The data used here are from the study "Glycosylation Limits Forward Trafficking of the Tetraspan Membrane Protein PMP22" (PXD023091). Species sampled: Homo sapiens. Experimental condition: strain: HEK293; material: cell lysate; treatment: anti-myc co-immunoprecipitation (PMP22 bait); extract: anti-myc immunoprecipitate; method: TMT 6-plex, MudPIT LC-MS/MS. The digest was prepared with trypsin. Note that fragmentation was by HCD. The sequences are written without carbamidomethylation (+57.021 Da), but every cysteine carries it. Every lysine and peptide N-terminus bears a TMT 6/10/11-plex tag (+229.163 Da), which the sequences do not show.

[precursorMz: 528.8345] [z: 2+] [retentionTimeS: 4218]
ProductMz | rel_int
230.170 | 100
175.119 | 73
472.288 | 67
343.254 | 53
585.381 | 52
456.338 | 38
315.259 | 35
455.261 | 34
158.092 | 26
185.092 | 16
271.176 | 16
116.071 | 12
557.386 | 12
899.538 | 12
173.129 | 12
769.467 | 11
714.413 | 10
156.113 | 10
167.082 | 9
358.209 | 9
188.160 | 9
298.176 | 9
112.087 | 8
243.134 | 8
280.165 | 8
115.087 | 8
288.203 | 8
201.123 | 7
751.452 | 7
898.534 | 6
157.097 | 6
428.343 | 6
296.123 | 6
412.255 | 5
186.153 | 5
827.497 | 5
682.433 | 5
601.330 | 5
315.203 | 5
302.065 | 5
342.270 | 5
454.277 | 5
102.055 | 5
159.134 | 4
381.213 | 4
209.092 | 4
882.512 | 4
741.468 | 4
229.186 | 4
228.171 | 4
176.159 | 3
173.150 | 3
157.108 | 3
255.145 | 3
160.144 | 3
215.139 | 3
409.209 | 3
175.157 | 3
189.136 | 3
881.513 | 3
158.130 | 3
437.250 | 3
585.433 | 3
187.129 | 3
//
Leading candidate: LLEPLSR 55%; or LELPSLR 15%
Measured neutral mass: 1055.654 Da
Ions assigned for the first candidate: 102.055 is imm E; 112.087 is imm R-NH3; 157.108 is y1-H2O; 158.092 is y1-NH3; 173.129 is LS-CO internal; 175.119 is y1; 201.123 is LS internal; 215.139 is LE-CO internal; 230.170 is intact tag; 243.134 is LE internal; 280.165 is PLS-H2O internal; 298.176 is PLS internal; 315.259 is a1; 343.254 is b1; 358.209 is y3-NH3; 428.343 is a2; 454.277 is y4-H2O; 455.261 is y4-NH3; 456.338 is b2; 472.288 is y4; 557.386 is a3; 585.381 is b3; 601.330 is y5; 682.433 is b4; 714.413 is y6